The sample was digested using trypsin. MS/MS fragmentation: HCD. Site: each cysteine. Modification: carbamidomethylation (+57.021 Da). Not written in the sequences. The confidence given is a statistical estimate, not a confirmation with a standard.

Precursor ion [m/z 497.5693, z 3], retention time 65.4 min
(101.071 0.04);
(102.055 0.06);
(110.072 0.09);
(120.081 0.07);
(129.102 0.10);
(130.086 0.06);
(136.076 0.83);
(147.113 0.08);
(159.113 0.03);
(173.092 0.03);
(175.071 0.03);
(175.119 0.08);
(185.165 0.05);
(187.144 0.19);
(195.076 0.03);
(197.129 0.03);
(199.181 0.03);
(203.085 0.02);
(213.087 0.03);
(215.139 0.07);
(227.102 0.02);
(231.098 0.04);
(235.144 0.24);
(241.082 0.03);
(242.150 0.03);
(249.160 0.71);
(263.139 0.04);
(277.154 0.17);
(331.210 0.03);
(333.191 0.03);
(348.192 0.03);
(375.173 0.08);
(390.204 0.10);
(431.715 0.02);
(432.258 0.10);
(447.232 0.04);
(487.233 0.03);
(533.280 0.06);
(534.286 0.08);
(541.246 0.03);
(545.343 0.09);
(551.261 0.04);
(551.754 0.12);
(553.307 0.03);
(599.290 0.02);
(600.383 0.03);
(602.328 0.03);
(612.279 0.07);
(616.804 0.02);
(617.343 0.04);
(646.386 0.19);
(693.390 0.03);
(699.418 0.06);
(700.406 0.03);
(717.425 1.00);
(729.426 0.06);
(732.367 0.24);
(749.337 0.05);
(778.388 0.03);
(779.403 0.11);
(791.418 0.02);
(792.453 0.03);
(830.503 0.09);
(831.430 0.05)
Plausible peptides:
* EELQEIHAFSCK, fairly high
Mods: only the fixed ones
Chemical formula: C64H99N17O22S
Share of listed intensity explained: 16%
Backbone bonds with an ion: 6 of 11
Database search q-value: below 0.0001
Order not shown by the fragments: L3-E5, F9-C11
Peak identities: immonium Q (101.07), a1+ (102.06), immonium H (110.07), immonium F (120.08), y1-H2O+ (129.10), y1-NH3+ (130.09), y1+ (147.11), a2+ (231.10), b2-H2O+ (241.08), y6++ (375.17), y7++ (431.72), y8-H2O++ (487.23), y4+ (541.25), y9-H2O++ (551.26), y9-NH3++ (551.75), y5+ (612.28), y10++ (616.80), y6+ (749.34)